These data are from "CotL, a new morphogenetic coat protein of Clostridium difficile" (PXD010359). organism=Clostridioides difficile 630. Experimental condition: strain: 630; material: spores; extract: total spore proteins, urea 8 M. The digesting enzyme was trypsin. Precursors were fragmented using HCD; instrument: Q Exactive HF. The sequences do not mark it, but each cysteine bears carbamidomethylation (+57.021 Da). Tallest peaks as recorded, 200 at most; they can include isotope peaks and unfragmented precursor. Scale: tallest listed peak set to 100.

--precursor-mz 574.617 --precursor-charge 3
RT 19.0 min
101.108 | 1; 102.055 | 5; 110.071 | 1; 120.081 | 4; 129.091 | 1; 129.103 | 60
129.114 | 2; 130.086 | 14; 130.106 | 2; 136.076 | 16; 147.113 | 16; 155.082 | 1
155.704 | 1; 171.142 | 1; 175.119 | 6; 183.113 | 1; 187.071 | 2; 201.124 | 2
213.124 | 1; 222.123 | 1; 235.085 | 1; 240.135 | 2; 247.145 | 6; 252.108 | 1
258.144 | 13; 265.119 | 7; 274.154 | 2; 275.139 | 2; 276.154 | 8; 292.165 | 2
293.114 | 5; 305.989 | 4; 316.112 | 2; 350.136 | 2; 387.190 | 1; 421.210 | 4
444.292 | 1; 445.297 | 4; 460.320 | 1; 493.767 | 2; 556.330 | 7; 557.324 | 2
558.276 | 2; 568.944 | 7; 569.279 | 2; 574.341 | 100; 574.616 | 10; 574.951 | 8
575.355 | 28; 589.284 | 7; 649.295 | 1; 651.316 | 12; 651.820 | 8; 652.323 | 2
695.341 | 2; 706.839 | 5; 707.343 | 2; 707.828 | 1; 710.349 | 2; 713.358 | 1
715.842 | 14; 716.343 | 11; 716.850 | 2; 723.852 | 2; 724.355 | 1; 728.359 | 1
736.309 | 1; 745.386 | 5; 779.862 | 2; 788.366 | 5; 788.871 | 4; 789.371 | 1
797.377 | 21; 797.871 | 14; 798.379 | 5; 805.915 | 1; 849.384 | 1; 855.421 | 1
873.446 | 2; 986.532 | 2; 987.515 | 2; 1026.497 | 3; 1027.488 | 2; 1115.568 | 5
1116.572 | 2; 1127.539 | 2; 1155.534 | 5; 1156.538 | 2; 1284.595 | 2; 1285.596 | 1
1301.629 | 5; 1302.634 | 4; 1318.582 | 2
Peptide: KYEGEELQRPSEEK
Conf.: near certain
Chemical formula: C73H116N20O28
Monoisotopic mass: 1720.8268 Da
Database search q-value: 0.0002
Protein match: Trans-4-hydroxy-L-proline dehydratase activating enzyme (pflE, A0A069AMK2)
Position in protein: 270-283
Species: Clostridioides difficile
Neutral mass: 1720.829 Da
Peak annotations: y1 at 147.113, y2 at 276.154, y5 at 589.284, y6 at 745.386, y7 at 873.446, y8 at 986.532, y8++ at 493.767, y9 at 1115.568, y11 at 1301.629, y11++ at 651.316, y12++ at 715.842, y13++ at 797.377, b2 at 292.165, b3 at 421.210, b6 at 736.309, b7 at 849.384, b12++ at 723.852, b13++ at 788.366, y1-H2O at 129.103, y1-NH3 at 130.086, y2-H2O at 258.144, y3-H2O at 387.190, y6-NH3 at 728.359, y7-H2O at 855.421, y11-NH3 at 1284.595, y12-H2O++ at 706.839, b2-H2O at 274.154, b2-NH3 at 275.139, b9-H2O++ at 558.276, b13-NH3++ at 779.862, a1 at 101.108, precursor-NH3+++ at 568.944, precursor+++ at 574.616, internal-EG at 187.071, internal-YE-CO at 265.119, internal-YE at 293.114, internal-EGE at 316.112, internal-YEG at 350.136, imm(E) at 102.055, imm(R) at 129.114, imm(Y) at 136.076, y1-H2O isotope at 130.106, precursor-NH3+++ isotope at 569.279, precursor+++ isotope at 574.951, y11++ isotope at 651.820, y11++ 2nd isotope at 652.323, y12-H2O++ isotope at 707.343, y12++ isotope at 716.343, y12++ 2nd isotope at 716.850, b12++ isotope at 724.355, b13++ isotope at 788.871, b13++ 2nd isotope at 789.371, y9 isotope at 1116.572, y11-NH3 isotope at 1285.596, y11 isotope at 1302.634